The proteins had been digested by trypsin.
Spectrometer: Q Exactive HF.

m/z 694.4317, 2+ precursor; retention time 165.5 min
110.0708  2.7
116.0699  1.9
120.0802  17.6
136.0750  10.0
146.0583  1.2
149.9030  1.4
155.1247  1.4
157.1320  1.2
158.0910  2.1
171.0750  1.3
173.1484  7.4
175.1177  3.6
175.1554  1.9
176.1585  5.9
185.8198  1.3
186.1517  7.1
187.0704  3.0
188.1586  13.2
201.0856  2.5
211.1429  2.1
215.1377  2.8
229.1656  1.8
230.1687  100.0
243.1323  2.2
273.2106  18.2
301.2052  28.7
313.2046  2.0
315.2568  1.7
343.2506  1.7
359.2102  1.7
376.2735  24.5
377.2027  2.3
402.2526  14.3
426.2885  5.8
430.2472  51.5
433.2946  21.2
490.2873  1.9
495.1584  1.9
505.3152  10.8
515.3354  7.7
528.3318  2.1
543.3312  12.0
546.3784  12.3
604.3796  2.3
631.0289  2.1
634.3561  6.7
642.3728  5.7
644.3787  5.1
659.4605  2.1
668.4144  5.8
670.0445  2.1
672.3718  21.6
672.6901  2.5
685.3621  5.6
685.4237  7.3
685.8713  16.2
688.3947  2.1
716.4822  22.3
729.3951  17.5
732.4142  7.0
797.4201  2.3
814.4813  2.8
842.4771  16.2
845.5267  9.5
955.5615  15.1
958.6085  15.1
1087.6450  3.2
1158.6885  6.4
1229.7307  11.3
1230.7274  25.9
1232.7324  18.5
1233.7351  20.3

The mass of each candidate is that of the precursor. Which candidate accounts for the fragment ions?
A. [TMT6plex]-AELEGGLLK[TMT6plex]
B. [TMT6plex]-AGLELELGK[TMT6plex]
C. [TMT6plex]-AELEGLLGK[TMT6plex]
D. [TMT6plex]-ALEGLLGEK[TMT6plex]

Answer: C

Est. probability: 0.99
Explained peaks:
376.2735 y1
433.2946 y2
546.3784 y3
659.4605 y4
716.4822 y5
845.5267 y6
958.6085 y7
1087.6450 y8
301.2052 b1
430.2472 b2
543.3312 b3
672.3718 b4
729.3951 b5
842.4771 b6
955.5615 b7
273.2106 a1
402.2526 a2
515.3354 a3
644.3787 a4
814.4813 a6
685.4237 p-H2O²⁺
187.0704 int(EG)
215.1377 int(EL-CO)
243.1323 int(EL)
230.1687 cleaved tag